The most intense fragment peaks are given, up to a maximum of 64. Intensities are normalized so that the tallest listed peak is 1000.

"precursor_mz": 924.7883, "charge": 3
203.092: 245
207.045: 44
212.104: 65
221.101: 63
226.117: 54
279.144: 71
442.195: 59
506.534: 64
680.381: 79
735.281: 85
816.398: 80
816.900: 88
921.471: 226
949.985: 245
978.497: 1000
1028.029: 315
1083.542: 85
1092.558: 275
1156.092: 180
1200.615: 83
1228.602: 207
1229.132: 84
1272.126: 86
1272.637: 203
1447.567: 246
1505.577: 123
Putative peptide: ASASGSGAQVGGPISSGSSASSVTVTRSYR with an M+1 precursor
Probability: 0.30
Alternatives: ASASGSGAQ(+0.98)VGGPISSGSSASSVTVTRSYR (prob. 0.25)
Neutral mass: 2771.343 Da (M+1 peak)
Interpreted peaks under the best match:
921.471  y18^2+
949.985  y19^2+
978.497  y20^2+
1028.029  y21^2+
1156.092  y24^2+
1083.542  y22-NH3^2+
212.104  b3-H2O

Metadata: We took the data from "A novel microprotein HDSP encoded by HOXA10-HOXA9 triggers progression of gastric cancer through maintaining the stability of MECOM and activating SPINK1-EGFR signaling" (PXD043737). In terms of species, the sample is from Homo sapiens. The peptides result from digestion with trypsin. Spectra from Q Exactive HF, fragmentation method HCD.